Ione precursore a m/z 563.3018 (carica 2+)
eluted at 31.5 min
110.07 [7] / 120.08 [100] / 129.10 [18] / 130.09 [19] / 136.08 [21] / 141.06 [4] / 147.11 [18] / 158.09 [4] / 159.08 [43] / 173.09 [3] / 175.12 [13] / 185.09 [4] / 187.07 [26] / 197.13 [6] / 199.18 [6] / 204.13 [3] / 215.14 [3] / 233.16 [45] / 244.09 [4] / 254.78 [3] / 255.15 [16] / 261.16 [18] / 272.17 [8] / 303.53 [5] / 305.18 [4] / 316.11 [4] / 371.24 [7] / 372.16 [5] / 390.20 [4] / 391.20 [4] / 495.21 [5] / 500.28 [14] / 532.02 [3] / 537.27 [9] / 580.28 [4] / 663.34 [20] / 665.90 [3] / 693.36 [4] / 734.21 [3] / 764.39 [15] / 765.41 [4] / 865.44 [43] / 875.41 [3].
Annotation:
175.12: y1 +R
272.17: y2 +P
371.24: y3 +V
500.28: y4 +E
663.34: y5 +Y
764.39: y6 +T
865.44: y7 +T
261.16: b2 +FL
158.09: y1-NH3
255.15: y2-NH3
233.16: a2
197.13: internal-VP
215.14: internal-LT
495.21: internal-TTYE
120.08: imm(F)
136.08: imm(Y)
Best candidate: FLTTYEVPR
Probability: 99%
Modified residues: none
Calculated mass: 1124.5866 Da
Mass error: +2.2 ppm
Explained intensity: 61%
Bond coverage: 7 of 8
Stretches of unproven order: F1-L2

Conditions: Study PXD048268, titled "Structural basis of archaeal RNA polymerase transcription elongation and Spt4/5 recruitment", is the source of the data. The biological material was derived from Pyrococcus furiosus. Sample conditions: material: His-tag affinity eluate from cell lysate; genotype: His-tagged rpoD (RNA polymerase subunit D); treatment: pulldown bait: His-tagged RNA polymerase; time: 12 hours growth; medium: half-strength SME with yeast extract, peptone, pyruvate; setting: 95 °C, anaerobic. Enzyme used for proteolysis: trypsin. The data come from Q Exactive HF.